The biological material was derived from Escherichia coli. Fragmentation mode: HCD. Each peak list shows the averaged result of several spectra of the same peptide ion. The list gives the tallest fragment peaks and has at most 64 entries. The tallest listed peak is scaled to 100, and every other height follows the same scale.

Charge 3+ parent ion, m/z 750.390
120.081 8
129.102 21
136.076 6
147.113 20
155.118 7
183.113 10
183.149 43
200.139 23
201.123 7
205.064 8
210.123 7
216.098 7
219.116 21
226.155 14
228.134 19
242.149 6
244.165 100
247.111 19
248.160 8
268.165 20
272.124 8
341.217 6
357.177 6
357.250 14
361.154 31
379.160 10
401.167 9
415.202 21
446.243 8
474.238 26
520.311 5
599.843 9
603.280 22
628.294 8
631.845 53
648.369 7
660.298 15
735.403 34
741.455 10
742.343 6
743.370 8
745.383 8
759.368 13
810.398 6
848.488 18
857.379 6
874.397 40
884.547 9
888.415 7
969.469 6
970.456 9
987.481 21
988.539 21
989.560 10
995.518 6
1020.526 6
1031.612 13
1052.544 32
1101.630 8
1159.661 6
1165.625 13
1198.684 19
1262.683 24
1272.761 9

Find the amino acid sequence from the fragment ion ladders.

The uncharged mass of the precursor at m/z 750.390 (3+) is 2248.148 Da.

y-ion series, C-terminus onward, starting at 19.018 (water plus a proton):
y1 147.113: +128.095 = K
y2 244.165: +97.052 = P
y3 357.250: +113.085 = L/I
y4 520.311: +163.061 = Y
y5 648.369: +128.058 = Q
y6 735.403: +87.034 = S
y7 848.488: +113.085 = L/I
y8 995.518: +147.030 = M(+15.99)
y9 1052.544: +57.026 = G
y10 1165.625: +113.081 = L/I
y11 1262.683: +97.058 = P
Delta mass, final y ion to intact peptide (MH+): 986.47 = a stretch of undetermined residues

Reading the b ions from the N-terminus, with a proton (1.007) as the start:
b2 247.111: +246.104 = a gap consistent with M(+15.99) + V
b3 361.154: +114.043 = N
b4 474.238: +113.084 = L/I
b5 603.280: +129.042 = E
b6 660.298: +57.018 = G
b7 759.368: +99.070 = V
b8 874.397: +115.029 = D
b9 987.481: +113.084 = L/I

These steps get as far as [gap 246.104]NLEGVDLPLGM[Oxidation]LSQYLPK, leaving the gaps open. I and L are not distinguished.

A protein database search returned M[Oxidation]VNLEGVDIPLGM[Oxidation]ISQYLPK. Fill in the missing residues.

- M[Oxidation]V: calculated 246.104, observed 246.104
The whole peptide comes to 2248.148 Da, against 2248.148 measured.

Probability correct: 0.99
Matched peaks:
147.113,y1 +K
244.165,y2 +P
357.250,y3 +L
520.311,y4 +Y
648.369,y5 +Q
735.403,y6 +S
848.488,y7 +I
995.518,y8 +M[Oxidation]
1052.544,y9 +G
1165.625,y10 +L
1262.683,y11 +P
631.845,y11++
247.111,b2 +M[Oxidation]V
361.154,b3 +N
474.238,b4 +L
603.280,b5 +E
660.298,b6 +G
759.368,b7 +V
874.397,b8 +D
987.481,b9 +I
129.102,y1-H2O
226.155,y2-H2O
988.539,y9-CH4SO
1101.630,y10-CH4SO
1198.684,y11-CH4SO
599.843,y11-CH4SO++
183.113,b2-CH4SO
742.343,b7-NH3
810.398,b8-CH4SO
969.469,b9-H2O
970.456,b9-NH3
1020.526,b10-CH4SO
219.116,a2
446.243,a4
200.139,NL-CO internal
201.123,IS internal
205.064,GM[Oxidation] internal
216.098,SQ internal
228.134,NL internal
268.165,PLG internal
272.124,GVD internal
357.177,NLE internal
379.160,SQY internal
401.167,EGVD internal
415.202,PLGM[Oxidation] internal
136.076,imm(Y)